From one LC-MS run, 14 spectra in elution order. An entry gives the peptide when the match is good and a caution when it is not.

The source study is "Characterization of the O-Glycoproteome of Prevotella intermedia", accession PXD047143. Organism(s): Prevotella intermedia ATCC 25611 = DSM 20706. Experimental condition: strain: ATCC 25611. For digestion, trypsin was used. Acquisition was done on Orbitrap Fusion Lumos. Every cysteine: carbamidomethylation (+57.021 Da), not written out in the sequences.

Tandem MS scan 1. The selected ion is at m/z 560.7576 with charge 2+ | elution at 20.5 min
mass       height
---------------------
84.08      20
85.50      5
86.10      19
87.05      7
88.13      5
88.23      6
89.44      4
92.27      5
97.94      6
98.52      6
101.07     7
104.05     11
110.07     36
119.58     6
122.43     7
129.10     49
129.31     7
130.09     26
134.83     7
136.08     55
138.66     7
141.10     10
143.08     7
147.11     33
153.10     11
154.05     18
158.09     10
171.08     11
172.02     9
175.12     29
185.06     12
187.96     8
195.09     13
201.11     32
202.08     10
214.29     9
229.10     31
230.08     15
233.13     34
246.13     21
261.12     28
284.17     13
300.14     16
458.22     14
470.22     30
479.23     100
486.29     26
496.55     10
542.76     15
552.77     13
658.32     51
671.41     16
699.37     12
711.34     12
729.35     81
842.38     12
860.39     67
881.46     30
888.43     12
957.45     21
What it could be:
* YPMAGETSHK	confident
Bond coverage: 6 of 9
Peak labels: 147.11 -> y1+, 284.17 -> y2+, 658.32 -> y6+, 729.35 -> y7+, 860.39 -> y8+, 957.45 -> y9+, 479.23 -> y9++, 261.12 -> b2+, 129.10 -> y1-H2O+, 130.09 -> y1-NH3+, 711.34 -> y7-H2O+, 842.38 -> y8-H2O+, 470.22 -> y9-H2O++, 233.13 -> a2+, 201.11 -> int. PM-CO, 229.10 -> int. PM, 300.14 -> int. PMA, 84.08 -> imm. K-NH3, 104.05 -> imm. M, 110.07 -> imm. H, 136.08 -> imm. Y

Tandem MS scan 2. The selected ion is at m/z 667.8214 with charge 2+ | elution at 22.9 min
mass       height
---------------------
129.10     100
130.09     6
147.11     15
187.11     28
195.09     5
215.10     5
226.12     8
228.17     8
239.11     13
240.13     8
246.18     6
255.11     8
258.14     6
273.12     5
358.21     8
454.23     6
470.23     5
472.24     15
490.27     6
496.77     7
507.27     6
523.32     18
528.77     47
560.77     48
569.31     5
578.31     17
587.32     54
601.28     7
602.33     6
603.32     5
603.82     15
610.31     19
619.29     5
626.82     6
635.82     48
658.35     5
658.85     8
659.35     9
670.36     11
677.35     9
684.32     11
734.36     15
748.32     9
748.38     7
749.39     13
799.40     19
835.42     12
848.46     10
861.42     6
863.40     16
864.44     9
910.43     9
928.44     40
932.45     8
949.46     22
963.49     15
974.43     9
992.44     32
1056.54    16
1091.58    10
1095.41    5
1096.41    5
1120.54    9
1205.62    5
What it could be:
* DVKEEM(+15.99)PPM(+15.99)VK	confident
Bond coverage: 9 of 10
Peak labels: 147.11 -> y1+, 246.18 -> y2+, 490.27 -> y4+, 587.32 -> y5+, 734.36 -> y6+, 863.40 -> y7+, 992.44 -> y8+, 1120.54 -> y9+, 560.77 -> y9++, 610.31 -> y10++, 215.10 -> b2+, 472.24 -> b4+, 601.28 -> b5+, 748.32 -> b6+, 129.10 -> y1-H2O+, 130.09 -> y1-NH3+, 228.17 -> y2-H2O+, 523.32 -> y5-CH4SO+, 670.36 -> y6-CH4SO+, 799.40 -> y7-CH4SO+, 928.44 -> y8-CH4SO+, 974.43 -> y8-H2O+, 1056.54 -> y9-CH4SO+, 528.77 -> y9-CH4SO++, 578.31 -> y10-CH4SO++, 454.23 -> b4-H2O+, 684.32 -> b6-CH4SO+, 187.11 -> a2+, 635.82 -> precursor-CH4SO++
Another precursor seems to contribute: GASGINSAATDTAAK (2+, m/z 667.83): 273.12 -> b4+, 677.35 -> y7+, 748.38 -> y8+, 835.42 -> y9+, 949.46 -> y10+

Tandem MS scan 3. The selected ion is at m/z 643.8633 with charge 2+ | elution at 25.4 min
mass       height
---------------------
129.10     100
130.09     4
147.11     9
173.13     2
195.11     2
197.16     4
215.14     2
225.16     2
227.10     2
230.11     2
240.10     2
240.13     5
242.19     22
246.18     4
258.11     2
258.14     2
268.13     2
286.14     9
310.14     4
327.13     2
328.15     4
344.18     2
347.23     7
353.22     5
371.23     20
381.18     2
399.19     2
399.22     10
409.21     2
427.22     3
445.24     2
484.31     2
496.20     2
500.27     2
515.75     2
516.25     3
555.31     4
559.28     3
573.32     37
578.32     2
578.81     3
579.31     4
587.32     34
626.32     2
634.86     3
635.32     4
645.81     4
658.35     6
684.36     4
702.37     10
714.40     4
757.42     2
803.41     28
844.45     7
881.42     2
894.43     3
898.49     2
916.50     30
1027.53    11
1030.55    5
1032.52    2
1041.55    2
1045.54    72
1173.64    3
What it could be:
* IKELTEPETVK	confident
Bond coverage: 9 of 10
Peak labels: 147.11 -> y1+, 246.18 -> y2+, 347.23 -> y3+, 573.32 -> y5+, 702.37 -> y6+, 803.41 -> y7+, 916.50 -> y8+, 1045.54 -> y9+, 1173.64 -> y10+, 587.32 -> y10++, 242.19 -> b2+, 371.23 -> b3+, 484.31 -> b4+, 714.40 -> b6+, 1041.55 -> b9+, 129.10 -> y1-H2O+, 130.09 -> y1-NH3+, 555.31 -> y5-H2O+, 684.36 -> y6-H2O+, 898.49 -> y8-H2O+, 1027.53 -> y9-H2O+, 578.32 -> y10-H2O++, 578.81 -> y10-NH3++, 225.16 -> b2-NH3+, 353.22 -> b3-H2O+, 634.86 -> precursor-H2O++, 215.14 -> int. LT, 227.10 -> int. EP, 240.13 -> int. KE-H2O, 258.14 -> int. KE, 310.14 -> int. TEP-H2O, 328.15 -> int. TEP, 344.18 -> int. ELT, 427.22 -> int. PETV, 579.31 -> y10-NH3++ isotope

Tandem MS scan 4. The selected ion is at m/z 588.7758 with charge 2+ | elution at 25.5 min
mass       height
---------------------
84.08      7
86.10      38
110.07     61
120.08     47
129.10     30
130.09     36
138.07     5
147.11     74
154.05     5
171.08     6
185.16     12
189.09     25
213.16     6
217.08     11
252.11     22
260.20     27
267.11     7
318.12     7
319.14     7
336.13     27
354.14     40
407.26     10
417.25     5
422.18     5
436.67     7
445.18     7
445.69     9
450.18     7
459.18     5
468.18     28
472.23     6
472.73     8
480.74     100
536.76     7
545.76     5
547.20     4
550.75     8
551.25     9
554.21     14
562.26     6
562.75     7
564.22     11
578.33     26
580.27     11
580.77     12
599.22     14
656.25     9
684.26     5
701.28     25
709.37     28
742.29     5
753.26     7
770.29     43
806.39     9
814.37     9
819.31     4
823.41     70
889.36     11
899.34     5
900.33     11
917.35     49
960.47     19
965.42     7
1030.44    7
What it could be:
* SEHNMGNFIK	confident
Bond coverage: 8 of 9
Peak labels: 147.11 -> y1+, 260.20 -> y2+, 407.26 -> y3+, 578.33 -> y5+, 709.37 -> y6+, 823.41 -> y7+, 960.47 -> y8+, 480.74 -> y8++, 217.08 -> b2+, 354.14 -> b3+, 468.18 -> b4+, 599.22 -> b5+, 656.25 -> b6+, 770.29 -> b7+, 917.35 -> b8+, 459.18 -> b8++, 1030.44 -> b9+, 129.10 -> y1-H2O+, 130.09 -> y1-NH3+, 806.39 -> y7-NH3+, 472.23 -> y8-NH3++, 336.13 -> b3-H2O+, 753.26 -> b7-NH3+, 899.34 -> b8-H2O+, 900.33 -> b8-NH3+, 189.09 -> a2+, 742.29 -> a7+, 889.36 -> a8+, 580.27 -> precursor-NH3++, 252.11 -> int. HN, 267.11 -> int. EH, 319.14 -> int. GNF, 450.18 -> int. MGNF, 84.08 -> imm. K-NH3, 86.10 -> imm. L/I, 110.07 -> imm. H, 120.08 -> imm. F, 580.77 -> precursor-NH3++ isotope

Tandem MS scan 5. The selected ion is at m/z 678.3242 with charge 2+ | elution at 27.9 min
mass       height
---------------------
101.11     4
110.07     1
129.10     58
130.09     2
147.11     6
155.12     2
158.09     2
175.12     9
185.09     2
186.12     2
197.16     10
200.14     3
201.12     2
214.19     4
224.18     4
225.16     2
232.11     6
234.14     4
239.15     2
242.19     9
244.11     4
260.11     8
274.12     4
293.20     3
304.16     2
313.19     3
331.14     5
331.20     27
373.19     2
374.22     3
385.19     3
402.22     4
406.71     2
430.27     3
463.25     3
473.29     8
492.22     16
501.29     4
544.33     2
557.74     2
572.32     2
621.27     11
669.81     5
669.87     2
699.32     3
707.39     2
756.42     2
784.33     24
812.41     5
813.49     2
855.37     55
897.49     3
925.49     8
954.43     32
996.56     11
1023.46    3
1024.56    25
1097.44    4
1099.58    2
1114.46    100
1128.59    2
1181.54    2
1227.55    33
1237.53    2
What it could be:
* KICVAYEGMER	confident
Bond coverage: 9 of 10
Peak labels: 175.12 -> y1+, 304.16 -> y2+, 492.22 -> y4+, 621.27 -> y5+, 784.33 -> y6+, 855.37 -> y7+, 954.43 -> y8+, 1114.46 -> y9+, 557.74 -> y9++, 1227.55 -> y10+, 242.19 -> b2+, 402.22 -> b3+, 501.29 -> b4+, 572.32 -> b5+, 1181.54 -> b10+, 158.09 -> y1-NH3+, 1097.44 -> y9-NH3+, 224.18 -> b2-H2O+, 225.16 -> b2-NH3+, 385.19 -> b3-NH3+, 101.11 -> a1+, 214.19 -> a2+, 374.22 -> a3+, 473.29 -> a4+, 544.33 -> a5+, 669.81 -> precursor-NH3++, 232.11 -> int. CV-CO, 260.11 -> int. CV, 274.12 -> int. IC, 331.14 -> int. CVA, 373.19 -> int. ICV
Another precursor seems to contribute: VRPGCEIIVPSK (2+, m/z 677.88): 147.11 -> y1+, 234.14 -> y2+, 331.20 -> y3+, 430.27 -> y4+, 699.32 -> b6+, 812.41 -> b7+, 925.49 -> b8+, 1024.56 -> b9+, 1099.58 -> y10+

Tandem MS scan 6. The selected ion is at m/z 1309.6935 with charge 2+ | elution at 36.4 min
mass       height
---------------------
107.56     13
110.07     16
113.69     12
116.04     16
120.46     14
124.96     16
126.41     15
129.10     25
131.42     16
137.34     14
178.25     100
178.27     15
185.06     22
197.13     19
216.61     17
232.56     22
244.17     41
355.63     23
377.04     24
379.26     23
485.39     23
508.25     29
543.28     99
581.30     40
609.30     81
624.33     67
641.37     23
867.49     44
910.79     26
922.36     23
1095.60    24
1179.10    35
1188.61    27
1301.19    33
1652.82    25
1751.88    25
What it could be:
* LQEHTPVFTTIQGAEVPVKPSDPK	probable
Bond coverage: 7 of 23
Peak labels: 244.17 -> y2+, 543.28 -> y5+, 867.49 -> y8+, 1095.60 -> y10+, 508.25 -> b4+, 609.30 -> b5+, 1652.82 -> b15+, 1751.88 -> b16+, 129.10 -> y1-H2O+, 1179.10 -> b22-H2O++, 581.30 -> a5+, 1301.19 -> precursor-NH3++, 197.13 -> int. PV, 624.33 -> int. PVKPSD, 110.07 -> imm. H

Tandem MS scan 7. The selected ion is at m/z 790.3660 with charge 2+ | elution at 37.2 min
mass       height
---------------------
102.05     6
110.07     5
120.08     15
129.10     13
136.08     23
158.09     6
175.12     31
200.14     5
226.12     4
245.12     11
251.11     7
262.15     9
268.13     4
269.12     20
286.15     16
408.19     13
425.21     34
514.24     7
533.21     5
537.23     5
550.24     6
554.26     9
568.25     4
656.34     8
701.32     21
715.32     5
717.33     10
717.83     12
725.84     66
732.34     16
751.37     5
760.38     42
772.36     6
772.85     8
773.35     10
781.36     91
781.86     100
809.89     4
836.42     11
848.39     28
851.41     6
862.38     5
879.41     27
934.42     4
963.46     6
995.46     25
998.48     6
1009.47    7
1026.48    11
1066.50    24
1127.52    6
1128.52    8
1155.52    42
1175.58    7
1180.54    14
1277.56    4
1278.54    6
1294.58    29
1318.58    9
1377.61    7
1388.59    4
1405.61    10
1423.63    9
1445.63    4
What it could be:
* ERNNAFFFEYSR	confident
Bond coverage: 11 of 11
Peak labels: 175.12 -> y1+, 262.15 -> y2+, 425.21 -> y3+, 554.26 -> y4+, 701.32 -> y5+, 848.39 -> y6+, 995.46 -> y7+, 1066.50 -> y8+, 1180.54 -> y9+, 1294.58 -> y10+, 725.84 -> y11++, 286.15 -> b2+, 514.24 -> b4+, 732.34 -> b6+, 879.41 -> b7+, 1026.48 -> b8+, 1155.52 -> b9+, 1318.58 -> b10+, 1405.61 -> b11+, 158.09 -> y1-NH3+, 245.12 -> y2-NH3+, 408.19 -> y3-NH3+, 537.23 -> y4-NH3+, 1277.56 -> y10-NH3+, 717.33 -> y11-NH3++, 269.12 -> b2-NH3+, 568.25 -> b5-NH3+, 715.32 -> b6-NH3+, 862.38 -> b7-NH3+, 1388.59 -> b11-NH3+, 102.05 -> a1+, 851.41 -> a7+, 998.48 -> a8+, 1127.52 -> a9+, 1377.61 -> a11+, 781.36 -> precursor-H2O++, 781.86 -> precursor-NH3++, 120.08 -> imm. F, 136.08 -> imm. Y, 717.83 -> y11-NH3++ isotope, 1128.52 -> a9+ isotope

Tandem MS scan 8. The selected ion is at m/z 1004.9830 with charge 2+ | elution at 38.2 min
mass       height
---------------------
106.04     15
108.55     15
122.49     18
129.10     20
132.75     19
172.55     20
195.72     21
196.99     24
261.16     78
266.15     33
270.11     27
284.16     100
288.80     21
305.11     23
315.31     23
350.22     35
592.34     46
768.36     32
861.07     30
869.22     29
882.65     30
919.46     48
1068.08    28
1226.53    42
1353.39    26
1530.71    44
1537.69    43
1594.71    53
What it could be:
* ISTLGPDVNESQM(+15.99)GFGVNK	probable
Bond coverage: 5 of 18
Peak labels: 261.16 -> y2+, 768.36 -> y7+, 1226.53 -> y11+, 1537.69 -> y14+, 1594.71 -> y15+, 129.10 -> y1-H2O+, 919.46 -> y9-CH4SO+, 1530.71 -> y15-CH4SO+, 284.16 -> b3-H2O+, 270.11 -> int. GPD

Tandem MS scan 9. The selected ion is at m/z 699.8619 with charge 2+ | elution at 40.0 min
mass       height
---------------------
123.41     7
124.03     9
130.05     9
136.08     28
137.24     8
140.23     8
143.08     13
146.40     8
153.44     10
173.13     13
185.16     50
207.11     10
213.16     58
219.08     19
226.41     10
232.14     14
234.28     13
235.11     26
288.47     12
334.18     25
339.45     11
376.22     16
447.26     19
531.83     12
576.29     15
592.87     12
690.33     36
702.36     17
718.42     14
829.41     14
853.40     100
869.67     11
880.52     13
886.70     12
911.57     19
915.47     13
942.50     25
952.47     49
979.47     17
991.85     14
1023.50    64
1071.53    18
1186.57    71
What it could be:
* VLYAVYNCALGR	confident
Bond coverage: 7 of 11
Peak labels: 232.14 -> y2+, 576.29 -> y5+, 690.33 -> y6+, 853.40 -> y7+, 952.47 -> y8+, 1023.50 -> y9+, 1186.57 -> y10+, 213.16 -> b2+, 376.22 -> b3+, 447.26 -> b4+, 185.16 -> a2+, 207.11 -> int. YA-CO, 235.11 -> int. YA, 334.18 -> int. YAV, 136.08 -> imm. Y

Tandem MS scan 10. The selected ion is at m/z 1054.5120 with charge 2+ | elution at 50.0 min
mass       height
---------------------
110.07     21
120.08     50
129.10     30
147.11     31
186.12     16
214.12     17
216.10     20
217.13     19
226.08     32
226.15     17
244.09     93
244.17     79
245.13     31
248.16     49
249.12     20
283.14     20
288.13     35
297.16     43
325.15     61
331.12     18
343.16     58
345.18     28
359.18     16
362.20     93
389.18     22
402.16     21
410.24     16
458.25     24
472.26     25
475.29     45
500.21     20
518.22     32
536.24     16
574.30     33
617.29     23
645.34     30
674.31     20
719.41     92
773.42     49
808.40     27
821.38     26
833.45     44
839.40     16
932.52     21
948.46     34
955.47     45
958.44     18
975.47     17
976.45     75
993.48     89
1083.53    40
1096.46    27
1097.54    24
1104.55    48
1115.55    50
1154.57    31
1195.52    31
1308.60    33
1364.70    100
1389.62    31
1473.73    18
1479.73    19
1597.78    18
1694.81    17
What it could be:
* ENVATNDPLAQFYACGLPK	confident
Bond coverage: 13 of 18
Peak labels: 147.11 -> y1+, 244.17 -> y2+, 574.30 -> y5+, 645.34 -> y6+, 808.40 -> y7+, 955.47 -> y8+, 1083.53 -> y9+, 1154.57 -> y10+, 1364.70 -> y12+, 1479.73 -> y13+, 1694.81 -> y15+, 244.09 -> b2+, 343.16 -> b3+, 129.10 -> y1-H2O+, 226.15 -> y2-H2O+, 839.40 -> y15-NH3++, 226.08 -> b2-H2O+, 325.15 -> b3-H2O+, 216.10 -> a2+, 331.12 -> int. TND, 402.16 -> int. ATND, 410.24 -> int. PLAQ, 120.08 -> imm. F

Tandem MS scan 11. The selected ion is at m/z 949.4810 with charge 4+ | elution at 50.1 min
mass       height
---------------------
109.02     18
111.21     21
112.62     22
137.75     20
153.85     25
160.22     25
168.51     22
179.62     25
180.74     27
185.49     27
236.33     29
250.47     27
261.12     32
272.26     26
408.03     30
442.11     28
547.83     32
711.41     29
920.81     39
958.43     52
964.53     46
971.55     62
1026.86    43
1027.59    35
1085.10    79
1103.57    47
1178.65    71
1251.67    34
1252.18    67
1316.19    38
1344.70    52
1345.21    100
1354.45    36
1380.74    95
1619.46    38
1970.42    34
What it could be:
* LAGM(+15.99)TGTASTEAGEFWDIYKLDVVEIPTNRPIQR	possible
Peak labels: 547.83 -> y9++, 711.41 -> y12++, 1027.59 -> y17++, 1085.10 -> y18++, 1251.67 -> y20++, 1316.19 -> y21++, 1344.70 -> y22++, 964.53 -> y8-NH3+, 1252.18 -> y20++ isotope, 1345.21 -> y22++ isotope

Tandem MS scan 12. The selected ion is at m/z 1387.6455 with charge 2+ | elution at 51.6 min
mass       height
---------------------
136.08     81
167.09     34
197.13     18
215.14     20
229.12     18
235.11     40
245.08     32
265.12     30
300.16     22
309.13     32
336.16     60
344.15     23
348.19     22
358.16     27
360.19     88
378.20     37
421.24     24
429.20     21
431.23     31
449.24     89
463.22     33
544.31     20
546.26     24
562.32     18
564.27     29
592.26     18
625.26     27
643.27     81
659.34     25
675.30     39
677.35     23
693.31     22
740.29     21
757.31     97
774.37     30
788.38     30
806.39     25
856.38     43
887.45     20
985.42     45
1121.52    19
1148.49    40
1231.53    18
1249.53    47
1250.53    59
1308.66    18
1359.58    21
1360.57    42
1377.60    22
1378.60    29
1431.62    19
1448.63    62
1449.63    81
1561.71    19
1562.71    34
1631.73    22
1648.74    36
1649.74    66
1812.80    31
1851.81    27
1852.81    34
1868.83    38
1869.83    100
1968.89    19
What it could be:
* M(+15.99)VLALWYCESGSFAM(+15.99)QNLRFYR	possible
Peak labels: 360.19 -> b3+, 431.23 -> b4+, 544.31 -> b5+, 1631.73 -> b14+, 788.38 -> y13-NH3++, 136.08 -> imm. Y

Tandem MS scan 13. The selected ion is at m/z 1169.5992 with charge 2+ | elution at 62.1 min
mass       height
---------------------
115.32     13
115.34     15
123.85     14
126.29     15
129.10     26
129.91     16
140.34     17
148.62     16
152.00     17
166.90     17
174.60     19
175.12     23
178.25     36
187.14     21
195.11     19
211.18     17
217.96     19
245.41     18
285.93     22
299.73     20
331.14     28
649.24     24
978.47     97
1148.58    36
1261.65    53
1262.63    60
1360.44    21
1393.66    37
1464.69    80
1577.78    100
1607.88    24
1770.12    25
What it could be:
* TLGVNYILAMNGLPVFAEEMR	probable
Bond coverage: 7 of 20
Peak labels: 175.12 -> y1+, 978.47 -> y8+, 1148.58 -> y10+, 1262.63 -> y11+, 1393.66 -> y12+, 1464.69 -> y13+, 1577.78 -> y14+, 187.14 -> a2+

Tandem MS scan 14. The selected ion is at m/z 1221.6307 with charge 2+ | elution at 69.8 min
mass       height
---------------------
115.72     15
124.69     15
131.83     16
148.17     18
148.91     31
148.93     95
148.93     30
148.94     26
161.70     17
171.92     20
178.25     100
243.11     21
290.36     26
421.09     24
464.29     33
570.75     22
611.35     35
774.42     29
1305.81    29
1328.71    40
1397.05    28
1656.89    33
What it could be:
* ETAEQNINTIGLDGVLYFLGFK	possible
Peak labels: 464.29 -> y4+, 611.35 -> y5+, 774.42 -> y6+, 1328.71 -> y12+, 1656.89 -> y15+